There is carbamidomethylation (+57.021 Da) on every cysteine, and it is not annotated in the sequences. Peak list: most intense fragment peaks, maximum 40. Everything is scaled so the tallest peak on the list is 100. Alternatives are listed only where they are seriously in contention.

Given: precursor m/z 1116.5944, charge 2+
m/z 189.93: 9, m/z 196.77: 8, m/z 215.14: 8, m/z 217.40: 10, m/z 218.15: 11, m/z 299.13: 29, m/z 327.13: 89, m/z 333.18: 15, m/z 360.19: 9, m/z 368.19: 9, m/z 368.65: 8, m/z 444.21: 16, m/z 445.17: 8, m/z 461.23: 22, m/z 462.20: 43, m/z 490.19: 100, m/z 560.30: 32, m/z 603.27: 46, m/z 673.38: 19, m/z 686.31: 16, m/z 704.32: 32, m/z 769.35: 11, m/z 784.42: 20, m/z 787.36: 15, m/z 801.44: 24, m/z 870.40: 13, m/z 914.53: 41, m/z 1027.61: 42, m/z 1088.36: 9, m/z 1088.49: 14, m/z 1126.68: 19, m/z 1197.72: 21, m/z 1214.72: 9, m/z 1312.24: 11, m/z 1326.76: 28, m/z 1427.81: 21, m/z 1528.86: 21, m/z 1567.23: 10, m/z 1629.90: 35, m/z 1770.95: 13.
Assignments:
215.14  int LT
218.15  y2
299.13  a4
327.13  b4
333.18  y3
444.21  y4-NH3
461.23  y4
462.20  a5
490.19  b5
560.30  y5
603.27  b6
673.38  y6
686.31  b7-H2O
704.32  b7
784.42  y7-NH3
787.36  b8-H2O
801.44  y7
914.53  y8
1027.61  y9
1088.49  b11-H2O
1126.68  y10
1197.72  y11
1326.76  y12
1427.81  y13
1528.86  y14
1629.90  y15
Rank 1: [Gln->pyro-Glu]-QSGAYLTTTEAVLLQLVQDAK
Chance of being right: 0.99
Could also be: nothing close
Formula: C99H162N24O34 | Bonds covered: 16 of 20 | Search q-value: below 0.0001 | Precursor neutral mass: 2231.174 Da | Order not fixed by the main ion series: Q1-A4, A20-K21

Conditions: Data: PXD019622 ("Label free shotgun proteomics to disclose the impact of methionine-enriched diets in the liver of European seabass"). This one is from Dicentrarchus labrax. Sample details: material: liver; time: 85 days of feeding. The peptides result from digestion with trypsin. Acquired on Q Exactive.